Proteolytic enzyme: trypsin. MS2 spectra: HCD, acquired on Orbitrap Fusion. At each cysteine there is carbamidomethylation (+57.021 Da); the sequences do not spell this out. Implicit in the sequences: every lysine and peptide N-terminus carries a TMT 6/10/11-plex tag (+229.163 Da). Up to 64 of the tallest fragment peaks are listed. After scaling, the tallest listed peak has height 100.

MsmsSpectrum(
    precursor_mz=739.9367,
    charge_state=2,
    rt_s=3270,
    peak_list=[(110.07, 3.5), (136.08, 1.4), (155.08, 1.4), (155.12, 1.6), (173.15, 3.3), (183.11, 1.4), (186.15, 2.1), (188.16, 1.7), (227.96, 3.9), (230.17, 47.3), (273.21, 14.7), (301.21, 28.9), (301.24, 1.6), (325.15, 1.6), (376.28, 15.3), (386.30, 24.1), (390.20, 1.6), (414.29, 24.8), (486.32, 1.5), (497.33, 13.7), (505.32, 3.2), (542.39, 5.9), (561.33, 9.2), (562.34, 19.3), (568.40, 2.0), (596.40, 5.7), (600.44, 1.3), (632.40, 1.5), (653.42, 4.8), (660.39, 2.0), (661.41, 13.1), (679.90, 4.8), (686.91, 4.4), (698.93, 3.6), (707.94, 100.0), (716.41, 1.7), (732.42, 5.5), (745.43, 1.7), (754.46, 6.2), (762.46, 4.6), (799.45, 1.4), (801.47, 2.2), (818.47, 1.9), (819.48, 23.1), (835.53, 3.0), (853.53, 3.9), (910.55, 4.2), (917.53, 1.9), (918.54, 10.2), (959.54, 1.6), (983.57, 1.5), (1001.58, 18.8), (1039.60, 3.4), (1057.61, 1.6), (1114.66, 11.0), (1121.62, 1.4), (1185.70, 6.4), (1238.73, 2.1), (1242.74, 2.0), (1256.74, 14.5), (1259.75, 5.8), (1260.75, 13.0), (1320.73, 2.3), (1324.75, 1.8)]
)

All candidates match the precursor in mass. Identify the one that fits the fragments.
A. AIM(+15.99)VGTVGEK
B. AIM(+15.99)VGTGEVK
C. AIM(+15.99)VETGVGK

A
b and y ions matched: 13 for A, 10 for B and 7 for C.

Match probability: 0.99
Peak identities: p-64(2+) (707.94), intact tag (230.17), b1 (301.21), b2 (414.29), a2 (386.30), y6 (819.48), y3 (562.34), y8-64 (1001.58), y1 (376.28), a1 (273.21), b3-64 (497.33), y4 (661.41), y9-64 (1114.66), y7 (918.54), b3 (561.33), b6-64 (754.46), b4-64 (596.40), b5-64 (653.42), y5 (762.46), b8-64 (910.55), b7-64 (853.53), b9-64 (1039.60), y2 (505.32), y6-18 (801.47), b4 (660.39), b6 (818.47), b7 (917.53), y5-17 (745.43), a4 (632.40)